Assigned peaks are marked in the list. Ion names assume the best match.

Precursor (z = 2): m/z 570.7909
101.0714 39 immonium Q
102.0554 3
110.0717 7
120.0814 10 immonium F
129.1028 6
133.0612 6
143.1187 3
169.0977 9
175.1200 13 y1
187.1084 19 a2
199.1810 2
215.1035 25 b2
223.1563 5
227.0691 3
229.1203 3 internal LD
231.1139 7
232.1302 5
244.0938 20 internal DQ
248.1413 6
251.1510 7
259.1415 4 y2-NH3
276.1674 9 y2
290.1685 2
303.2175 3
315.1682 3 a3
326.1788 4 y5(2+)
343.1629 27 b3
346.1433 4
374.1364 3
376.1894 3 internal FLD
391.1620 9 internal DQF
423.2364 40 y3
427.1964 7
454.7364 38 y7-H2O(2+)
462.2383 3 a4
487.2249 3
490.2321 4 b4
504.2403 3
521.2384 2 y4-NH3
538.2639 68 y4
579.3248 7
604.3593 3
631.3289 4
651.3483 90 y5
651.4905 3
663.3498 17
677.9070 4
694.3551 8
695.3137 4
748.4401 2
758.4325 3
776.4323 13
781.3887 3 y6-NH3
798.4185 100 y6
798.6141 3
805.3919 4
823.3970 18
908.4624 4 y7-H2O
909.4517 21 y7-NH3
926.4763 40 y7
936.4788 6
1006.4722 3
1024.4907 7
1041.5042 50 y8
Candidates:
#1 VDQFLDFTR	firm
PTMs: none | Precursor error: +5.4 ppm | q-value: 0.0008 | Protein match: Probable 6-oxopurine nucleoside phosphorylase (SAMN02745219_01221, A0A1M6EJX7) | Protein positions: 100-108 | Neutral mass: 1139.567 Da | Residues the ladder does not order: none

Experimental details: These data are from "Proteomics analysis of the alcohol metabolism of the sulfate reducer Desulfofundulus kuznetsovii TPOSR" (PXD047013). Origin (species): Desulfofundulus sp. TPOSR. Sample conditions: strain: TPOSR (DSM 110707); genome: GCF_011393055.1; material: cells; treatment: lactate (20 mM) as electron donor; time: mid-exponential phase. Proteolytic enzyme: trypsin. The spectra come from Orbitrap Exploris 480, and fragmentation was by HCD.